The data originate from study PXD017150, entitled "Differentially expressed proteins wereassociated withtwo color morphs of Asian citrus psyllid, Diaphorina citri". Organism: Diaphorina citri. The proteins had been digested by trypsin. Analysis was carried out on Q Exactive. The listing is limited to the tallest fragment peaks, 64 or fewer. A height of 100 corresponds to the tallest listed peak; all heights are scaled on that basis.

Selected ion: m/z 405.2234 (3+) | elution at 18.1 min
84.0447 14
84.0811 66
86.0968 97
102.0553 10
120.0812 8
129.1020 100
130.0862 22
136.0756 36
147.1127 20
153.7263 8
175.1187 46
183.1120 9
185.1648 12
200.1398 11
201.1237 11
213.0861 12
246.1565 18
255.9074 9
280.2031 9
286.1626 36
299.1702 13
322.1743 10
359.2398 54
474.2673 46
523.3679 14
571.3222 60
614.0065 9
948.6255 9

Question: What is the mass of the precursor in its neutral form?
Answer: From (m/z − 1.00728) × 3 we get 1212.648 Da.

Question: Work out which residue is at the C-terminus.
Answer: Residue: arginine (R).

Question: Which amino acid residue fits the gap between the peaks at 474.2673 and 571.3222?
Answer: Observed 97.0549, residue mass 97.0528, matched to proline (P).

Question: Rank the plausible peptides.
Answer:
#1 AKLDNTPDLAR 0.99

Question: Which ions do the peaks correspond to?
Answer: immonium K-NH3 = 84.0811, immonium L/I = 86.0968, y1 = 175.1187, b2-NH3 = 183.1120, b2 = 200.1398, internal-PD = 213.0861, y2 = 246.1565, y5++ = 286.1626, b6++ = 322.1743, y3 = 359.2398, y4 = 474.2673, y5 = 571.3222

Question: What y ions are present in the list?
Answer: y1, y2, y3, y4 and y5.

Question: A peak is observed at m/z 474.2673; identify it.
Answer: The annotation at m/z 474.2673 is y4, which stands for the last 4 residues (DLAR), charge 1+.